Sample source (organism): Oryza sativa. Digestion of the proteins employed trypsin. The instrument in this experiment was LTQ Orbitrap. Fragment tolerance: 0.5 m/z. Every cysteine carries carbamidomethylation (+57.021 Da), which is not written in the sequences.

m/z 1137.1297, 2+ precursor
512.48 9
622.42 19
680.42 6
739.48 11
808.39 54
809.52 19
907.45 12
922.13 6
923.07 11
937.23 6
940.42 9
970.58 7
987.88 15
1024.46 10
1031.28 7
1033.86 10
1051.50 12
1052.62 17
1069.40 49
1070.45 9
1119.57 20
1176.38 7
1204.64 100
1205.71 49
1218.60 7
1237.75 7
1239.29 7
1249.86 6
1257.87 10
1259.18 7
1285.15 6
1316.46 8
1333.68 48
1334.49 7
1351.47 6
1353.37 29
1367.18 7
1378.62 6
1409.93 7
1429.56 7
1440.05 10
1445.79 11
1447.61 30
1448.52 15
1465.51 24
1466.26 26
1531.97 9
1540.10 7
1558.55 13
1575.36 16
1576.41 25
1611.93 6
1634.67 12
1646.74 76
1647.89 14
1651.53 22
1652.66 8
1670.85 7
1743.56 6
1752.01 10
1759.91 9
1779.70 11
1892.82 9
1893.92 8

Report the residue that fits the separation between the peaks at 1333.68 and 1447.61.
Observed 113.93, residue mass 114.04, matched to asparagine (N).

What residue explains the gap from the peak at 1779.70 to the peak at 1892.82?
The interval measures 113.12 and matches leucine or isoleucine (L/I), residue mass 113.08.

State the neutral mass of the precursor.
Multiplying (m/z − 1.00728) by 2 gives a neutral mass of 2272.245 Da.

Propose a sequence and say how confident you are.
- LWTLIAQNEPSLVSVQLFSK, probability 99%

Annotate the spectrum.
y(5) = 622.42; b(6)-H2O = 680.42; y(7) = 808.39; y(7) isotope = 809.52; y(8) = 907.45; y(17)++ = 937.23; b(8) = 940.42; y(18)++ = 987.88; b(9)-H2O = 1051.50; b(9)-NH3 = 1052.62; b(9) = 1069.40; b(9) isotope = 1070.45; y(11) = 1204.64; y(11) isotope = 1205.71; y(12) = 1333.68; y(12) isotope = 1334.49; y(13)-H2O = 1429.56; y(13) = 1447.61; y(13) isotope = 1448.52; b(13) = 1465.51; b(15)-NH3 = 1634.67; y(15) = 1646.74; y(15) isotope = 1647.89; y(16) = 1759.91; b(16) = 1779.70; b(17) = 1892.82; b(17) isotope = 1893.92